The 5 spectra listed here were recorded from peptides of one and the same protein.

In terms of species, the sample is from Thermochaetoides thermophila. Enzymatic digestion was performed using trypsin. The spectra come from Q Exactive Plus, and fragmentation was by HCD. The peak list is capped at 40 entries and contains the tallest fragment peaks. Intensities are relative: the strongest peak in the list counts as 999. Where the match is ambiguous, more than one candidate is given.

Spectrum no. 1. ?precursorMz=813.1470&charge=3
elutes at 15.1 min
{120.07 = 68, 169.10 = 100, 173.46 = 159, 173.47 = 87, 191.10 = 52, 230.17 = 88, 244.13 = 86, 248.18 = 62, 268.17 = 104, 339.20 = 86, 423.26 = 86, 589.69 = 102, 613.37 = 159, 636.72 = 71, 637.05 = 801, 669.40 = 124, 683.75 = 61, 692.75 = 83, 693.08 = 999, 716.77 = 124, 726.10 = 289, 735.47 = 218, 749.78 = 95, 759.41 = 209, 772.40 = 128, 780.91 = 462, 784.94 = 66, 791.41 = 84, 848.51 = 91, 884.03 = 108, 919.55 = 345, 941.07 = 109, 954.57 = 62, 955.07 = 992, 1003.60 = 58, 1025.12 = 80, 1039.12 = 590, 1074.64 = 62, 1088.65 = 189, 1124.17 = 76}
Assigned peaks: 120.07 is y1 +T, 191.10 is y2 +A, 423.26 is b3 2+ +(+229.16)-K(+229.16)EE, 735.47 is b7 2+, 848.51 is b9 2+ +PE, 884.03 is b10 2+ +A, 919.55 is b11 2+ +A, 955.07 is b12 2+ +A, 1003.60 is b13 2+ +P, 1039.12 is b14 2+ +A, 1088.65 is b15 2+ +V, 1124.17 is b16 2+ +A, 244.13 is y3-H2O, 268.17 is int(PAV), 339.20 is int(APAV), 230.17 is cleaved tag
Suggested sequence: (+229.16)-K(+229.16)EEPAVK(+229.16)PEAAAPAVAAT 99%

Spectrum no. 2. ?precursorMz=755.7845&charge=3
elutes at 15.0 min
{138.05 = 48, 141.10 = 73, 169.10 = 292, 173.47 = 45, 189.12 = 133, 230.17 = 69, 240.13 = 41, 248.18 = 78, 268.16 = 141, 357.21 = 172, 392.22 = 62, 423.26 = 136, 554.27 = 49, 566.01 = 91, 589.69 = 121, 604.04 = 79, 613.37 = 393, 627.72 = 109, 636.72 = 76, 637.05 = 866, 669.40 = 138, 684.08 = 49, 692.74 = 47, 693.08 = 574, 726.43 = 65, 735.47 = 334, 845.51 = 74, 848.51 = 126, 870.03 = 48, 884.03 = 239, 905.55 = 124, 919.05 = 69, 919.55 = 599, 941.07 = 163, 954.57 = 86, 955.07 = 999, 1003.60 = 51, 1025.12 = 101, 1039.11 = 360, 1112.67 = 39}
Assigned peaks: 189.12 is y2 +VA, 357.21 is y4 +PA, 845.51 is b3 +(+229.16)-K(+229.16)EE, 423.26 is b3 2+, 1112.67 is b6 +PAV, 735.47 is b7 2+ +K(+229.16), 848.51 is b9 2+ +PE, 884.03 is b10 2+ +A, 919.55 is b11 2+ +A, 955.07 is b12 2+ +A, 1003.60 is b13 2+ +P, 1039.11 is b14 2+ +A, 141.10 is int(PA-CO), 169.10 is int(PA), 240.13 is int(AAP), 268.16 is int(PAV), 230.17 is cleaved tag
Suggested sequence: (+229.16)-K(+229.16)EEPAVK(+229.16)PEAAAPAVA 99%

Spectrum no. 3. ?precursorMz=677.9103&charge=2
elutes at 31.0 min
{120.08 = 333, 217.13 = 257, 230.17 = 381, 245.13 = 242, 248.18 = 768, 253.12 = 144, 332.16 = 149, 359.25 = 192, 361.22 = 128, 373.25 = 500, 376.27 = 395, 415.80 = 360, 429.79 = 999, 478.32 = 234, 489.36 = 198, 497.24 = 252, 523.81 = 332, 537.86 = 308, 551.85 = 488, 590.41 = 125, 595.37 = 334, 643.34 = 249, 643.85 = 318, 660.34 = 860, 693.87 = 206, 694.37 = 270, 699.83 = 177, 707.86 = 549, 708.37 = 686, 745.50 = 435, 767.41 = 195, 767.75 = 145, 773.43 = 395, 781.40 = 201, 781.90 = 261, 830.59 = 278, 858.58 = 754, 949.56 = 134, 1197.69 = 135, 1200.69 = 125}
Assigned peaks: 253.12 is y2 +SF, 497.24 is y4 +PF, 745.50 is b3 +(+229.16)-K(+229.16)SA, 858.58 is b4 +L, 429.79 is b4 2+, 478.32 is b5 2+ +P, 551.85 is b6 2+ +F, 595.37 is b7 2+ +S, 830.59 is a4, 332.16 is int(PFS), 120.08 is immonium F, 230.17 is cleaved tag
Suggested sequence: (+229.16)-K(+229.16)SALPFSF 98%

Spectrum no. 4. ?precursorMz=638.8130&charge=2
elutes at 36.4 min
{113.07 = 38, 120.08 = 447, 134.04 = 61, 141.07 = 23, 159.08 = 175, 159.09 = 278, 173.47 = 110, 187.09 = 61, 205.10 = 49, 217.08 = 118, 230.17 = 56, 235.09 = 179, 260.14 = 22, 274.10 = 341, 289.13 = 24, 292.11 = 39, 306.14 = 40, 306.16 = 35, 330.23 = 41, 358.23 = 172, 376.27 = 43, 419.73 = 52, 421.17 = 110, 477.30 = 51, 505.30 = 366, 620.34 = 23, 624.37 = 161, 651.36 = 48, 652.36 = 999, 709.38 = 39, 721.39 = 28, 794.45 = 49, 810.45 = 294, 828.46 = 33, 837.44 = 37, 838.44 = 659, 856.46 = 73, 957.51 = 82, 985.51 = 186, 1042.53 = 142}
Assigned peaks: 134.04 is y1 +D, 235.09 is y2 +T, 292.11 is y3 +G, 358.23 is b1 +(+229.16)-Q, 505.30 is b2 +F, 652.36 is b3 +F, 838.44 is b4 +W, 985.51 is b5 +F, 1042.53 is b6 +G, 217.08 is y2-H2O, 274.10 is y3-H2O, 421.17 is y4-H2O, 330.23 is a1, 477.30 is a2, 624.37 is a3, 810.45 is a4, 957.51 is a5, 141.07 is int(GT-H2O), 159.08 is int(GT), 205.10 is int(FG), 306.14 is int(FGT), 120.08 is immonium F, 159.09 is immonium W, 230.17 is cleaved tag
Suggested sequence: (+229.16)-QFFWFGTD 99%

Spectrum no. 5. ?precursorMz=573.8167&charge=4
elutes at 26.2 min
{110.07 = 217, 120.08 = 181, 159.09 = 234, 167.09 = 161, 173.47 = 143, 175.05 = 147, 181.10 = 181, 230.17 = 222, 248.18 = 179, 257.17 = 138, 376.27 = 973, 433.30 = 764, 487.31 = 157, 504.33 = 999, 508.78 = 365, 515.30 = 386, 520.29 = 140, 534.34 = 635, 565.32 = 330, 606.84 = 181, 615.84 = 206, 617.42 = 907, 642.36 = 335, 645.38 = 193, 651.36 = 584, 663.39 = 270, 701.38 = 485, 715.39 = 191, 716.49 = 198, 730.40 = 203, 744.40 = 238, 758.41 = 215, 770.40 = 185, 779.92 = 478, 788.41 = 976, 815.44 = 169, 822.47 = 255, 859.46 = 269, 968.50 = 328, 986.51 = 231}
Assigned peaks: 376.27 is y1 +K(+229.16), 433.30 is y2 +G, 534.34 is y3 +T, 663.39 is y4 +E, 515.30 is b3 +(+229.16)-VAD, 822.47 is b6 +VAH, 508.78 is b7 2+ +H(+57.02), 565.32 is b8 2+ +I, 615.84 is b9 2+ +T, 651.36 is b10 2+ +A, 744.40 is b11 2+ +W, 779.92 is b12 2+ +A, 520.29 is b12 3+, 815.44 is b13 2+ +A, 645.38 is y4-H2O, 606.84 is b9-H2O 2+, 642.36 is b10-H2O 2+, 487.31 is a3, 110.07 is immonium H, 159.09 is immonium W, 230.17 is cleaved tag
Suggested sequence: (+229.16)-VADVAHH(+57.02)ITAWAAETGK(+229.16) 85%

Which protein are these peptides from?
Meiotic expression up-regulated protein 6 PH domain-containing protein (CTHT_0073550, G0SHV9, Chaetomium thermophilum).

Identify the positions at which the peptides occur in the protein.
QFFWFGTD (96-103), VADVAHHITAWAAETGK (118-134), KSALPFSF (466-473), KEEPAVKPEAAAPAVA (560-575), KEEPAVKPEAAAPAVAAT (560-577).

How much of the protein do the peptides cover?
51 of the 578 residues, or 9%.